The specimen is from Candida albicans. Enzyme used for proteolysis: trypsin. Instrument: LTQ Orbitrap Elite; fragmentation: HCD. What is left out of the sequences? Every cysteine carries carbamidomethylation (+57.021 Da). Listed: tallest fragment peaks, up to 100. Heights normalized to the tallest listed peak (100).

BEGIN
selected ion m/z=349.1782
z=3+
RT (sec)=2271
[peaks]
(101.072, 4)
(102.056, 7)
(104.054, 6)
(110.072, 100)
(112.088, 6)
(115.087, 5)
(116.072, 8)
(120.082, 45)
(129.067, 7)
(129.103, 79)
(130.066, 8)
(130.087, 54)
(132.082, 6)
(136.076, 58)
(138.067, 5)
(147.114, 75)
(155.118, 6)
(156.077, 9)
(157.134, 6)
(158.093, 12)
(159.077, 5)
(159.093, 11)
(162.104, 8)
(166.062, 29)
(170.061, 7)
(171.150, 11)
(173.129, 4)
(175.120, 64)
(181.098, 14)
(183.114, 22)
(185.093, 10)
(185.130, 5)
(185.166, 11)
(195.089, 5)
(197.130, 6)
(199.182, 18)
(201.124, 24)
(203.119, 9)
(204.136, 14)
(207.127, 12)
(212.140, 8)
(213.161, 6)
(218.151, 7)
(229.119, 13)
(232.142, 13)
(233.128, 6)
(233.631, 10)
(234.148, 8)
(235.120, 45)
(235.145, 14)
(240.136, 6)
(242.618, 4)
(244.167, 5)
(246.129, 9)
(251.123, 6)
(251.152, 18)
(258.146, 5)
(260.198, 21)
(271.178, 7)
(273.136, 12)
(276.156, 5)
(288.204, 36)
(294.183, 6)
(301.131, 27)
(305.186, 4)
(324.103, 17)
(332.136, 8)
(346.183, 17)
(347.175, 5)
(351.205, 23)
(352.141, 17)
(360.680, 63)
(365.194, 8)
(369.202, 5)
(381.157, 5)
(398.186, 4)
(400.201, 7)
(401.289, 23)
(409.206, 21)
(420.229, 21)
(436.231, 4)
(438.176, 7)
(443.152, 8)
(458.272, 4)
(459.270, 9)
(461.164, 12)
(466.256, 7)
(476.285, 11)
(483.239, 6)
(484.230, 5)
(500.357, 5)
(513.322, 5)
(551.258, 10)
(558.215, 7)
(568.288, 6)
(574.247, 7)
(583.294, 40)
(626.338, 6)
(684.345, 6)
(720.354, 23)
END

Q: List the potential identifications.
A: LDPHYCLK
Estimated probability: 99%
Alternative assignments: none close

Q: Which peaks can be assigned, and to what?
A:
immonium H 110.072
y1-H2O 129.103
y1 147.114
y5^2 360.680
immonium Y 136.076
y1-NH3 130.087
y4 583.294
a2 201.124
y5 720.354
y3 420.229
y6^2 409.206
y2 260.198
b2 229.119
internal-HYC 461.164
internal-HYCL 574.247
internal-PHYC 558.215
internal-PHY 398.186

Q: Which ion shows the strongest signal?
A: The signal at m/z 110.072 corresponds to immonium H, namely the immonium ion of histidine.

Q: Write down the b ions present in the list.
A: b2.